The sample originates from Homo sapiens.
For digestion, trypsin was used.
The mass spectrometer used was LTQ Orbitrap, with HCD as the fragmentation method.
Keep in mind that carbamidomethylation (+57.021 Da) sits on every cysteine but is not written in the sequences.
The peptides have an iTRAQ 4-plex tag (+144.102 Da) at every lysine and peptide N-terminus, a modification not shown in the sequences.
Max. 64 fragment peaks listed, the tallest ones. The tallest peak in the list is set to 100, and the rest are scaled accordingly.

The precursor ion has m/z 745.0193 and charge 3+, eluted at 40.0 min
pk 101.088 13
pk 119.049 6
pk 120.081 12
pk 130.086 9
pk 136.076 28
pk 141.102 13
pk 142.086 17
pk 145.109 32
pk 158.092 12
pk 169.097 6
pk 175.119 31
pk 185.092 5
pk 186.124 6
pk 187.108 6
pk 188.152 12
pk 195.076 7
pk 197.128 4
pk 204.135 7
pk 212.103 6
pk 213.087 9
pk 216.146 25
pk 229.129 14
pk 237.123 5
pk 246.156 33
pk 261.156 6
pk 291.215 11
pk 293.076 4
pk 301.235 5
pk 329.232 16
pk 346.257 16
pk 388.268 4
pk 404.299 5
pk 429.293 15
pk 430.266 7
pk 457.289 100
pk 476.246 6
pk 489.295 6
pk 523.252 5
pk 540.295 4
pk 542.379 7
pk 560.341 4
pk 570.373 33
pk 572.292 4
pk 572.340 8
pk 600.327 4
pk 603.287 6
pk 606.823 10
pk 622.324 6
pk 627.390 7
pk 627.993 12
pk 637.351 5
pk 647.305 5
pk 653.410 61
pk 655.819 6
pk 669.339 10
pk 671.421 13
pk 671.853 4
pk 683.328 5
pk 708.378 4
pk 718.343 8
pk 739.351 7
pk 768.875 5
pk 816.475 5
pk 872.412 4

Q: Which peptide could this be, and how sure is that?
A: FTFEEAAKECENQDAR - 99%

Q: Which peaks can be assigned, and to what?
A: {"y1": 175.119, "y2": 246.156, "y5": 603.287, "y9++": 647.305, "y11++": 718.343, "b3": 540.295, "b4": 669.339, "b8++": 606.823, "y1-NH3": 158.092, "y2-NH3": 229.129, "precursor-NH3+++": 739.351, "Imm-F": 120.081, "tag ion": 145.109}